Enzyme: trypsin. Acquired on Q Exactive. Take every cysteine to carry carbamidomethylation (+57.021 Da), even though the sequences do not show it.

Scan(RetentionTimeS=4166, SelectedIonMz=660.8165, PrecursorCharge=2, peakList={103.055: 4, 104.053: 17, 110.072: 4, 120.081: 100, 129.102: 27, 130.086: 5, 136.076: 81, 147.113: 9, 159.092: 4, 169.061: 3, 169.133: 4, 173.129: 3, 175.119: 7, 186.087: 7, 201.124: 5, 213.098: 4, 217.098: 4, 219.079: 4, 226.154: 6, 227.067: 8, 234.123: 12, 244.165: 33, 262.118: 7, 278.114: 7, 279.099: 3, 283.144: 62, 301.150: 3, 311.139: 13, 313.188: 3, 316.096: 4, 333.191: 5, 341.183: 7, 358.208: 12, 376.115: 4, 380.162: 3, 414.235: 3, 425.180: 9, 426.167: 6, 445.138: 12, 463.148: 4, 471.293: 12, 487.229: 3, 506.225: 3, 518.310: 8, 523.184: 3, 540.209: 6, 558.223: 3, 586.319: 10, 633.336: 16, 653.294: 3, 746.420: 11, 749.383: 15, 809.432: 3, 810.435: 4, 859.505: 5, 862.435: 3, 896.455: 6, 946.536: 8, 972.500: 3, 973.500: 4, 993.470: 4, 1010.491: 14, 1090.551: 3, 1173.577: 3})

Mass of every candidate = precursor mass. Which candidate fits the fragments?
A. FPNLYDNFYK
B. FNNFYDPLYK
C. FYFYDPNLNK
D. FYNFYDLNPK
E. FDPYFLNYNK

FYNFYDLNPK (D). b and y ions matched in the spectrum: 2 for A, 3 for B, 4 for C, 10 for D and 2 for E.

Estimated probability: 99%
Marked peaks:
120.08,immonium F
136.08,immonium Y
283.14,a2
244.17,y2
129.10,y1-18
749.38,y6
1010.49,y8
311.14,b2
234.12,NF-28 internal
358.21,y3
471.29,y4
586.32,y5
147.11,y1
425.18,b3
341.18,y3-17
278.11,YN internal
262.12,NF internal
896.46,y7
426.17,FYD internal
540.21,NFYD internal
226.15,y2-18
130.09,y1-17
993.47,y8-17
279.10,YD internal
506.23,YDLN internal